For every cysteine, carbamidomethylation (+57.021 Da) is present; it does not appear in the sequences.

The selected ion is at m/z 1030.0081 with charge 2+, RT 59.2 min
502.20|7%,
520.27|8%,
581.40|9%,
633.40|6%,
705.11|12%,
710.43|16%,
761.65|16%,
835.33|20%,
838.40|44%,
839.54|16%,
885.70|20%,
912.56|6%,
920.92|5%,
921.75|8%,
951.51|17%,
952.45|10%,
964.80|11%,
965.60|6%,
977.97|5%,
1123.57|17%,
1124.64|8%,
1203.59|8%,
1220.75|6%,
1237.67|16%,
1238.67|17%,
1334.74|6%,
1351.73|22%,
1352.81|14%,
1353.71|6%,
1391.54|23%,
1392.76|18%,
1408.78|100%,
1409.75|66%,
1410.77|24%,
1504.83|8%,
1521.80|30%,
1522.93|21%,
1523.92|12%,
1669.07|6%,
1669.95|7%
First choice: MSATFIGNNTAIQEMFKR
Est. probability: 0.99
Next best: none close
Molecular formula: C89H143N25O27S2; Error: -0.5 ppm; Bonds covered: 13 of 17
Peak assignments: b5-H2O = 520.27; y4 = 581.40; b6-H2O = 633.40; y12²⁺ = 705.11; y5 = 710.43; y13²⁺ = 761.65; y14²⁺ = 835.33; y6 = 838.40; y6 13C = 839.54; y15²⁺ = 885.70; y16²⁺ = 920.92; y7 = 951.51; y7 13C = 952.45; y17²⁺ = 964.80; y9 = 1123.57; y9 13C = 1124.64; b12-H2O = 1203.59; y10-NH3 = 1220.75; y10 = 1237.67; y11-NH3 = 1334.74; y11 = 1351.73; y11 13C = 1352.81; y12 = 1408.78; y12 13C = 1409.75; y13-NH3 = 1504.83; y13 = 1521.80; y13 13C = 1522.93; y14 = 1669.07; y14 13C = 1669.95

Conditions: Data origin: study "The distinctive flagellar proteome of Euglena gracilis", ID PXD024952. The sample was obtained from Euglena gracilis. Sample details: strain: Z1; medium: Hutner's medium; material: flagellar fraction. The digesting enzyme was trypsin. Measured on LTQ Orbitrap Velos (CID). Fragment masses are of low resolution, good to about 0.5 m/z.